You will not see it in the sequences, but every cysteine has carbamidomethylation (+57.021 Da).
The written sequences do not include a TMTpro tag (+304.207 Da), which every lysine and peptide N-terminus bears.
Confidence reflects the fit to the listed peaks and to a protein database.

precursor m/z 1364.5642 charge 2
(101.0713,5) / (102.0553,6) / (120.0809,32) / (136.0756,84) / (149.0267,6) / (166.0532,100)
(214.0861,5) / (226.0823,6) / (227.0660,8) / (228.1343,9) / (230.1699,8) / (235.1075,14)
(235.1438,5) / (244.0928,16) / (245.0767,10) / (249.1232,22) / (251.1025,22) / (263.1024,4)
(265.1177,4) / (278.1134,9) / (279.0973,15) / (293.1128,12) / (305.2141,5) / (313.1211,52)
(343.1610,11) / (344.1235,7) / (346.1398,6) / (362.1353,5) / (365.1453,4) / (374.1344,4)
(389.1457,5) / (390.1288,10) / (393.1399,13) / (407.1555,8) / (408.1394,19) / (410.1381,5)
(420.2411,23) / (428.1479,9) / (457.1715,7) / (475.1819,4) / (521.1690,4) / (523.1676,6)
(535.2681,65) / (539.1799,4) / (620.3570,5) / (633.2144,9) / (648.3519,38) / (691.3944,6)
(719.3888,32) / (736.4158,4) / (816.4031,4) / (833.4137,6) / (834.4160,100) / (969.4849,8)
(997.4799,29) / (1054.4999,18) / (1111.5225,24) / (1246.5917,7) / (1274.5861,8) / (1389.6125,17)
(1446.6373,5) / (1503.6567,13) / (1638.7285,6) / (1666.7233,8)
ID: DDLADYGGYDGGYVQDYEDFM[+15.9949], 0.99
Modifications: oxidation on M21; Error: +0.3 ppm; Explained intensity: 91%; Bonds covered: 16 of 20; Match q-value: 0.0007; Species: Homo sapiens; Measured neutral mass: 2727.114 Da; Residues whose order the peaks leave open: V14-E18
Matched peaks: Q immonium = 101.07 | E immonium = 102.06 | F immonium = 120.08 | Y immonium = 136.08 | y1 = 166.05 | internal ED-H2O = 227.07 | internal VQ = 228.13 | internal DF-CO = 235.11 | internal QD = 244.09 | internal ED = 245.08 | y2-CH4SO = 249.12 | internal DY-CO = 251.10 | internal DF = 263.10 | internal YE-CO = 265.12 | internal YGG = 278.11 | internal DY = 279.10 | internal YE = 293.11 | tag ion = 305.21 | y2 = 313.12 | internal VQD = 343.16 | internal DYE-H2O = 390.13 | internal DYGG = 393.14 | internal QDY = 407.16 | internal DYE = 408.14 | y3-H2O = 410.14 | b1 = 420.24 | y3 = 428.15 | internal DYED = 523.17 | b2 = 535.27 | y4-H2O = 539.18 | a3 = 620.36 | b3 = 648.35 | a4 = 691.39 | b4 = 719.39 | b5-H2O = 816.40 | b5 = 834.42 | a6 = 969.48 | b6 = 997.48 | b7 = 1054.50 | b8 = 1111.52 | a9 = 1246.59 | b9 = 1274.59 | b10 = 1389.61 | b11 = 1446.64 | b12 = 1503.66 | a13 = 1638.73 | b13 = 1666.72

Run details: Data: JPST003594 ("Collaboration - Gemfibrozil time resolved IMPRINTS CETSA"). Sample origin: Homo sapiens. PC3 cells treated with gemfibrozil or DMSO, heat-challenged at several temperatures, soluble proteins digested, TMT16 labelled and pooled per temperature, fractionated offline, analysed on a Q Exactive. Recorded for this sample: strain: PC3; fraction: 18. Enzyme: trypsin. Precursors were fragmented using HCD; instrument: Q Exactive.